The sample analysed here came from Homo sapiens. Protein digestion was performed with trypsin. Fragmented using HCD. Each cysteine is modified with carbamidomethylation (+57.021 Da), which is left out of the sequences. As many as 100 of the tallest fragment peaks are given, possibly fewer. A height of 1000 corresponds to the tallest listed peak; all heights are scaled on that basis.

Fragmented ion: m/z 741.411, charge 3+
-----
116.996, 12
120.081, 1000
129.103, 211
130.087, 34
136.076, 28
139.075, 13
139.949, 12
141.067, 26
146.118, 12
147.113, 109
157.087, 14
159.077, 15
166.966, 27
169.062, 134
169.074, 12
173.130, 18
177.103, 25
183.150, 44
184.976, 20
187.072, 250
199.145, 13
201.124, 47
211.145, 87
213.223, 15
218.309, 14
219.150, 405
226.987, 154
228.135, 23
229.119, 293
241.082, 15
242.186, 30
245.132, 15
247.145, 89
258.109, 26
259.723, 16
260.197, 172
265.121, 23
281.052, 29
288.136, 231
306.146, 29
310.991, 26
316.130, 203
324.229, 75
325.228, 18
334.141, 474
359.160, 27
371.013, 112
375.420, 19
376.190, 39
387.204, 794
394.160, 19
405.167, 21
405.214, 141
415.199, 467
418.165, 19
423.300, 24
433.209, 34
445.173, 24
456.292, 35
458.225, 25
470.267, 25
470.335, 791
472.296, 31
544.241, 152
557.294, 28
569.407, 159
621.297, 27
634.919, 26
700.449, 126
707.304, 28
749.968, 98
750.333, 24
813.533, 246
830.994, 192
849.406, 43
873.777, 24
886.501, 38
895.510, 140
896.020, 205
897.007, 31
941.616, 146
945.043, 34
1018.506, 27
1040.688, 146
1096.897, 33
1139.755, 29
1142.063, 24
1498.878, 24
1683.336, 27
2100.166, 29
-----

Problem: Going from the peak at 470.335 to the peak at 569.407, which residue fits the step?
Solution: The gap amounts to 99.072; the matching residue is valine (V) at residue mass 99.068.

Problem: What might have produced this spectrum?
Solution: EGFVEYTEQVVKLMVPLLK
Confidence: 0.99

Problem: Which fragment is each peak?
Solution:
120.08,imm. F
129.10,y_1-H2O
130.09,y_1-NH3
136.08,imm. Y
147.11,y_1
159.08,a_2
169.06,b_2-H2O
183.15,int PL-CO
187.07,b_2
199.15,int VV
201.12,int VE-CO
211.15,int PL
219.15,int FV-CO
228.14,int QV
229.12,int VE
242.19,y_2-H2O
245.13,int LM
247.15,int FV
258.11,int EQ
260.20,y_2
265.12,int YT
306.15,a_3
316.13,b_3-H2O
324.23,int PLL
334.14,b_3
359.16,int TEQ
376.19,int FVE
394.16,int EYT
405.21,a_4
415.20,b_4-H2O
423.30,int VPLL
433.21,b_4
458.23,int TEQV
470.34,y_4
472.30,int VKLM
544.24,b_5-H2O
569.41,y_5
700.45,y_6
707.30,b_6-H2O
813.53,y_7
830.99,y_14²⁺
886.50,y_15-H2O²⁺
895.51,y_15²⁺
896.02,y_15²⁺+i
941.62,y_8
945.04,y_16²⁺
1040.69,y_9
1139.76,y_10